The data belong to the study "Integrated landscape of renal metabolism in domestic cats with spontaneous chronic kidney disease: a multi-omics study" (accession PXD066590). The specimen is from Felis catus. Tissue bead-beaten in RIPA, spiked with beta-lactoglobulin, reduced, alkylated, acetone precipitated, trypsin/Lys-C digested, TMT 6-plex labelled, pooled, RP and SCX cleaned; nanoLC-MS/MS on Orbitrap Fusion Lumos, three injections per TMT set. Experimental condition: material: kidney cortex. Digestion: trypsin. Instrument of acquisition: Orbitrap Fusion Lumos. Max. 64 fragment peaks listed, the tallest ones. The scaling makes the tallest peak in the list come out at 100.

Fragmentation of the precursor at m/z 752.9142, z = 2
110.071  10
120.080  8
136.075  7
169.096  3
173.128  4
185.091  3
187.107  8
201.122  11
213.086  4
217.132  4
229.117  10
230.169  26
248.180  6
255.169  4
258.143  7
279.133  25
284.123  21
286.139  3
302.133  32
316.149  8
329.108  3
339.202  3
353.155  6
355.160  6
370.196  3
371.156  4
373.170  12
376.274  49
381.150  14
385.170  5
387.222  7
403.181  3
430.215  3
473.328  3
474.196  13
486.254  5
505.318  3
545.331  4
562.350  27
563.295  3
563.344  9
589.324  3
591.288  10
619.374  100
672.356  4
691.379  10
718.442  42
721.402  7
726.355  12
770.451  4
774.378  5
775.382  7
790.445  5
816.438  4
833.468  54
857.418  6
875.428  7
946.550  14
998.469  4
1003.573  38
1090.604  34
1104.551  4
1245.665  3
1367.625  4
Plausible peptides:
  VSDLSGLDVGWK[TMT6plex] 99%
Molecular formula: C65[13C]4H110N15[15N]O21; Calculated mass: 1503.8136 Da; Precursor mass error: +0.2 ppm; Bond coverage: 10 of 11; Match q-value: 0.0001; Protein: Peroxisomal bifunctional enzyme (EHHADH, A0ABI8A615); Organism: Felis catus; Observed mass: 1503.814 Da; Stretches of unproven order: V1-S2
Interpreted peaks: 169.096 (b2-H2O); 173.128 (int LS-CO); 187.107 (b2); 201.122 (int LS); 229.117 (int DL); 230.169 (tag ion); 258.143 (int LSG); 284.123 (b3-H2O); 286.139 (int GLD); 302.133 (b3); 316.149 (int SDL); 373.170 (int DLSG); 376.274 (y1); 403.181 (int SDLS); 545.331 (y2-NH3); 562.350 (y2); 619.374 (y3); 672.356 (b7); 718.442 (y4); 816.438 (y5-NH3); 833.468 (y5); 946.550 (y6); 1003.573 (y7); 1090.604 (y8)